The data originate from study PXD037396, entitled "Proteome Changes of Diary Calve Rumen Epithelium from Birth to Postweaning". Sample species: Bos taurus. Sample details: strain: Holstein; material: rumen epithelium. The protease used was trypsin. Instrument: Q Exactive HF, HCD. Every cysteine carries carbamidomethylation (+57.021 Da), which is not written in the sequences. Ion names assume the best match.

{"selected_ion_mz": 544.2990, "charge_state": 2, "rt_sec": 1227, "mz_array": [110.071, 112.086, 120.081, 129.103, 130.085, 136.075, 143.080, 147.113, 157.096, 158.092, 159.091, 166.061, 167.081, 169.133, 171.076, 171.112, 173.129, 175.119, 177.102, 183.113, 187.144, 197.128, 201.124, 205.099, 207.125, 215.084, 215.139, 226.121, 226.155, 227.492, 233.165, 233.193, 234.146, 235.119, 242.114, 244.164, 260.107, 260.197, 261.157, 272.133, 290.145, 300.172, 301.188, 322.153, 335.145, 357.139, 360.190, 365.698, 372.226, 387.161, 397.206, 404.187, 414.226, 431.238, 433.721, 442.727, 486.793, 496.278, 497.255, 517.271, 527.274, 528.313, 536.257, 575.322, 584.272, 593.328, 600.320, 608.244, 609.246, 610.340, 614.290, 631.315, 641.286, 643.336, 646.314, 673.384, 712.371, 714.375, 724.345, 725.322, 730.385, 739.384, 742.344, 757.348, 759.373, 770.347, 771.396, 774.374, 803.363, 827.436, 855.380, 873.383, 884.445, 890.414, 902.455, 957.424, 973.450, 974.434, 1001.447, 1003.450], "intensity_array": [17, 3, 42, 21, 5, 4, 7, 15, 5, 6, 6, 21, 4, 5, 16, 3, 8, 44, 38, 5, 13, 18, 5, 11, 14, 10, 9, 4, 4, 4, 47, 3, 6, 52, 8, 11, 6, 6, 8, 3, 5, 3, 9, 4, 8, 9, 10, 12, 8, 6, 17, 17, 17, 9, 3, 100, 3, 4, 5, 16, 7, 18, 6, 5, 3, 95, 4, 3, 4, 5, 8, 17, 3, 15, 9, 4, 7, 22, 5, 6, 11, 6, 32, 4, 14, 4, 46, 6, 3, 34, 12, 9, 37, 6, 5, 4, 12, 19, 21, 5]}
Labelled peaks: {"y5": 593.328, "a2": 233.165, "imm(F)": 120.081, "y7": 827.436, "y1-18": 129.103, "imm(H)": 110.071, "y3": 397.206, "y7^2+": 414.226, "y1": 147.113, "y6^2+": 365.698, "y6": 730.385, "int. PVY": 360.190, "int. PHPV": 431.238, "b2": 261.157, "y6-18": 712.371, "y2": 234.146, "y5-18": 575.322, "y1-17": 130.085, "imm(Y)": 136.075, "b6-18": 673.384, "y4": 496.278}
Leading candidate: FLPHPVYSK
Conf.: almost certain, 99%
Monoisotopic mass: 1086.5862 Da
Precursor mass error: -2.5 ppm
Matched intensity: 30%
Cleavages seen: 7 of 8
Order not shown by the fragments: F1-L2